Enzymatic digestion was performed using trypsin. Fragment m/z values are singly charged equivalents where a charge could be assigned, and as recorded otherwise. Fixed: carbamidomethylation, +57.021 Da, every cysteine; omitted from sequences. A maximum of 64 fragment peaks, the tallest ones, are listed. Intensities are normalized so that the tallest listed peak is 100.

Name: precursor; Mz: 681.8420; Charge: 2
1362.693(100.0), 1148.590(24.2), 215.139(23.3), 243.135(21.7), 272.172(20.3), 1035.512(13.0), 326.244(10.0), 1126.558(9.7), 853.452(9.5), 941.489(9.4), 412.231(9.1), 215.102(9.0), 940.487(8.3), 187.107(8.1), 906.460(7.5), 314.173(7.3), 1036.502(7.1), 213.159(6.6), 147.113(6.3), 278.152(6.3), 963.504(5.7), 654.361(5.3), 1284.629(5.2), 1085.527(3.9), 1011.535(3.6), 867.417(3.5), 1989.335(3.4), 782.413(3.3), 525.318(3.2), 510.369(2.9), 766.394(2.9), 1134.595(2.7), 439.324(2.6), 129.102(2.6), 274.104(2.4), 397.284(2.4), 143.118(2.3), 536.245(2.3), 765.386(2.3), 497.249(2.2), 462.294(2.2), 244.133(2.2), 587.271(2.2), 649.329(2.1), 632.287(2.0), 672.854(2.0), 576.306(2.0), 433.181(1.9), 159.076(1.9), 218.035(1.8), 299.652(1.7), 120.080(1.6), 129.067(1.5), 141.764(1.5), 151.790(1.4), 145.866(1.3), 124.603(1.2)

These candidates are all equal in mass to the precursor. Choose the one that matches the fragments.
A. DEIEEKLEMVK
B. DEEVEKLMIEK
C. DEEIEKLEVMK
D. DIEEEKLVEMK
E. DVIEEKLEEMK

The answer is E. Tally of matched b and y ions: 1 for A, 1 for B, 3 for C, 3 for D and 9 for E.

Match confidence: 0.99
Assignments:
y1 +K: 147.113
y2 +M: 278.152
y4 +EE: 536.245
y5 +L: 649.329
y7 +EK: 906.460
y8 +E: 1035.512
y9 +I: 1148.590
b2 +DV: 215.102
b9: 1085.527
y1-H2O: 129.102
y5-NH3: 632.287
a2: 187.107
parent: 1362.693